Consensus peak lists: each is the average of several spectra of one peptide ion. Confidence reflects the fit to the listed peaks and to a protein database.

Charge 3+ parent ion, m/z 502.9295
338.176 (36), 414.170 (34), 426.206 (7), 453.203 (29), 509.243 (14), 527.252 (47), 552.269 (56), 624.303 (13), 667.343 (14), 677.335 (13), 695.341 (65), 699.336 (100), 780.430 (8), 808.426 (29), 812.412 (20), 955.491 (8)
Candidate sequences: {"EHFLPAIFVDYR": "almost certain"}
Molecular formula: C73H103N17O18
Theoretical neutral mass: 1505.7667 Da
Cleavages seen: 8 of 11
Peak assignments:
338.176,y2
414.170,b3
453.203,y3
509.243,b4-H2O
527.252,b4
552.269,y4
624.303,b5
667.343,a6
677.335,b6-H2O
695.341,b6
699.336,y5
780.430,a7
808.426,b7
812.412,y6
955.491,b8

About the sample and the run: Species of origin: Zea mays. The fragments were produced by CID.